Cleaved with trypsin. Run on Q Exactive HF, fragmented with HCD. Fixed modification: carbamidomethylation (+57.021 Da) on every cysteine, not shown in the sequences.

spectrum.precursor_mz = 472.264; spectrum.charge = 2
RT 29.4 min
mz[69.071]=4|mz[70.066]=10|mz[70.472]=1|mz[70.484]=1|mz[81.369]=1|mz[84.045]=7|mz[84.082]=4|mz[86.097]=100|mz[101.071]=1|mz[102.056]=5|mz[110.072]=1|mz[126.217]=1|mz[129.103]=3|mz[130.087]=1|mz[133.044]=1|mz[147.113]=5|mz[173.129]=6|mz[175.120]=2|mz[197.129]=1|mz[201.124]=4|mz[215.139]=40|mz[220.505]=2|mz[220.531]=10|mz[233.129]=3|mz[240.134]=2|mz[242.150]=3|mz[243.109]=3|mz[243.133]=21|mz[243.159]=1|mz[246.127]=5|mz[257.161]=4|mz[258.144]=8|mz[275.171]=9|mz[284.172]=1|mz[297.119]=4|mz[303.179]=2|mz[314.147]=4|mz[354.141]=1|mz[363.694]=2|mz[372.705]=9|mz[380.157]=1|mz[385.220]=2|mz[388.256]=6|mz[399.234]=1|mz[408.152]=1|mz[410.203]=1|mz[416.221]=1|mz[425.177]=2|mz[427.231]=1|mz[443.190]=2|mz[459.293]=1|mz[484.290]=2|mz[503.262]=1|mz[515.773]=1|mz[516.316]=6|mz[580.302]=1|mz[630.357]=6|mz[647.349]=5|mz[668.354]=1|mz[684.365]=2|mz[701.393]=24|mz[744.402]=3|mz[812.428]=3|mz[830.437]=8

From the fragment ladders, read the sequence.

The precursor has m/z 472.264 and charge 2+, which gives a neutral mass of 942.513 Da.

The y ladder begins at 19.018 (water plus a proton) and is read from the C-terminus:
y1 147.113: +128.095 = K
y2 275.171: +128.058 = Q
y3 388.256: +113.085 = L/I
y4 459.293: +71.037 = A
y5 516.316: +57.023 = G
y6 630.357: +114.041 = N
y7 701.393: +71.036 = A
y8 830.437: +129.044 = E
From the last y ion to the intact peptide (MH+): 113.08 = L/I

matched_peptide = IEANGAIQK; calculated_mass = 942.513 Da. The mass differences alone cannot distinguish L from I.

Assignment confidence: 0.99
Fragment matches:
- 84.045: immonium E-H2O
- 84.082: immonium K-NH3
- 86.097: immonium L/I
- 101.071: immonium Q
- 102.056: immonium E
- 129.103: y1-H2O
- 130.087: y1-NH3
- 147.113: y1
- 215.139: a2
- 242.150: int. IQ
- 243.109: int. ANG
- 243.133: b2
- 257.161: y2-H2O
- 258.144: y2-NH3
- 275.171: y2
- 314.147: int. ANGA
- 388.256: y3
- 410.203: b4-H2O
- 459.293: y4
- 516.316: y5
- 630.357: y6
- 684.365: y7-NH3
- 701.393: y7
- 812.428: y8-H2O
- 830.437: y8
Probable second peptide in the scan: ISPYVTHK (2+), giving b2 201.124, y2 284.172, y3 385.220, y4 484.290, y5 647.349, y6 744.402